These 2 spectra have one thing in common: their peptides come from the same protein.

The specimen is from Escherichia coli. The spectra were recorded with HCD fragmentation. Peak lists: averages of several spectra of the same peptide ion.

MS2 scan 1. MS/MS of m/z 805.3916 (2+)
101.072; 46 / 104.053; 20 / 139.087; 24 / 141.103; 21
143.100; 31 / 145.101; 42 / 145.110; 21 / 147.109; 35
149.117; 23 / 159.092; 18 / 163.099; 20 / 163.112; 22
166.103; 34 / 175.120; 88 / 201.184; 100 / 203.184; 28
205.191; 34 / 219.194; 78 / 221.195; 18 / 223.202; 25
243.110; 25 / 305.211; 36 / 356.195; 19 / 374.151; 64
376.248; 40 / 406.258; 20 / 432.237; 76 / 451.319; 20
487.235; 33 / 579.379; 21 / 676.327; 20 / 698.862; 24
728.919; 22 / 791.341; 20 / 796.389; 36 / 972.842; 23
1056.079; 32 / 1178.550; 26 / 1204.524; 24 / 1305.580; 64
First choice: [iTRAQ8plex]-TGQLDDEDWAR
How sure: 99%
Lower-ranked matches: nothing close
Peak annotations:
101.072; 46 imm Q / 104.053; 20 unknown / 139.087; 24 unknown / 141.103; 21 unknown
143.100; 31 unknown / 145.101; 42 unknown / 145.110; 21 unknown / 147.109; 35 unknown
149.117; 23 unknown / 159.092; 18 imm W / 163.099; 20 unknown / 163.112; 22 unknown
166.103; 34 unknown / 175.120; 88 y1 / 201.184; 100 unknown / 203.184; 28 unknown
205.191; 34 unknown / 219.194; 78 unknown / 221.195; 18 unknown / 223.202; 25 unknown
243.110; 25 unknown / 305.211; 36 intact tag / 356.195; 19 unknown / 374.151; 64 unknown
376.248; 40 unknown / 406.258; 20 b1 / 432.237; 76 y3 / 451.319; 20 unknown
487.235; 33 unknown / 579.379; 21 unknown / 676.327; 20 unknown / 698.862; 24 unknown
728.919; 22 unknown / 791.341; 20 y6 / 796.389; 36 precursor-H2O²⁺ / 972.842; 23 unknown
1056.079; 32 unknown / 1178.550; 26 b8 / 1204.524; 24 y10 / 1305.580; 64 unknown

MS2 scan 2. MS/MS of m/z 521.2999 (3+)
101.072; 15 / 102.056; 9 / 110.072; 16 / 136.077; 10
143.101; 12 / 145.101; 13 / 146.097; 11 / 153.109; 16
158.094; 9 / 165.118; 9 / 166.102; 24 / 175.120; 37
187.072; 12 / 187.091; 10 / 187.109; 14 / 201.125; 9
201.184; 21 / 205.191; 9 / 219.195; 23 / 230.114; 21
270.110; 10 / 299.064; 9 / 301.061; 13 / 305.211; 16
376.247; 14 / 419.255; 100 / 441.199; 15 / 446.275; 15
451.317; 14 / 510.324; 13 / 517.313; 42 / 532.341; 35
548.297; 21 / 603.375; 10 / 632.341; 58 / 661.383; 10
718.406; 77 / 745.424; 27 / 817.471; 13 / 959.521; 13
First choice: [iTRAQ8plex]-NIADVLDATVAR
How sure: 99%
Lower-ranked matches: nothing close
Peak annotations:
101.072; 15 unknown / 102.056; 9 unknown / 110.072; 16 unknown / 136.077; 10 unknown
143.101; 12 unknown / 145.101; 13 unknown / 146.097; 11 unknown / 153.109; 16 unknown
158.094; 9 y1-NH3 / 165.118; 9 unknown / 166.102; 24 unknown / 175.120; 37 y1
187.072; 12 internal AD / 187.091; 10 unknown / 187.109; 14 unknown / 201.125; 9 internal TV
201.184; 21 unknown / 205.191; 9 unknown / 219.195; 23 unknown / 230.114; 21 unknown
270.110; 10 unknown / 299.064; 9 unknown / 301.061; 13 unknown / 305.211; 16 intact tag
376.247; 14 unknown / 419.255; 100 b1 / 441.199; 15 unknown / 446.275; 15 y4
451.317; 14 unknown / 510.324; 13 unknown / 517.313; 42 y5 / 532.341; 35 b2
548.297; 21 unknown / 603.375; 10 b3 / 632.341; 58 y6 / 661.383; 10 unknown
718.406; 77 b4 / 745.424; 27 y7 / 817.471; 13 b5 / 959.521; 13 y9

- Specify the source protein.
  Replicative DNA helicase DnaB (dnaB, P0ACB0).

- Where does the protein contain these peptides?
  NIADVLDATVAR (181-192), TGQLDDEDWAR (286-296).

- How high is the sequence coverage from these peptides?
  They account for 23 of the protein's 471 residues (5%).